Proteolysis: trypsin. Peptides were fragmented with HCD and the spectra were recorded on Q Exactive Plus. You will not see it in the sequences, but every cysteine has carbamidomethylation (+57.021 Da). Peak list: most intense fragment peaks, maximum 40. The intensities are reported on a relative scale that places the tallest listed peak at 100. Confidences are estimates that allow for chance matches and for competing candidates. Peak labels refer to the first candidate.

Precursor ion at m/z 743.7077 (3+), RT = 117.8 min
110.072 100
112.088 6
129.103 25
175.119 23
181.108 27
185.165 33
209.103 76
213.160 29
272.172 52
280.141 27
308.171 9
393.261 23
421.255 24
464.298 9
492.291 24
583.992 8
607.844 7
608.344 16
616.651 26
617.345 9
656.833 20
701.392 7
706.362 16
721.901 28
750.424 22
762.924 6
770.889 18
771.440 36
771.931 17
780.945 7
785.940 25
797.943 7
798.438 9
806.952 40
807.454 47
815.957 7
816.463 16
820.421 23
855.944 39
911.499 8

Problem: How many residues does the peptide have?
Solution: The peptide has 19 residues.

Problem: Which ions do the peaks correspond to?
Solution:
110.072: immonium H
209.103: internal AH
272.172: y2
855.944: y15-98^2
185.165: a2
213.160: b2
280.141: internal AHA
181.108: internal AH-28
492.291: b5
421.255: b4
175.119: y1
393.261: a4
820.421: y14-98^2
656.833: y11-98^2
770.889: y13-98^2
706.362: y12-98^2
464.298: a5
308.171: internal VAH
607.844: b12^2
112.088: immonium R-17

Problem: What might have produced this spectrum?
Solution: IVAHAVEVPAVQS[Phospho]PRRS[Phospho]PR
Estimated confidence: 99%

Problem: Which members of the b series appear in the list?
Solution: b2, b4, b5 and b12.

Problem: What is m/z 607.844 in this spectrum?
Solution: m/z 607.844 is assigned as b12^2, that is, the first 12 residues (IVAHAVEVPAVQ), charge 2+.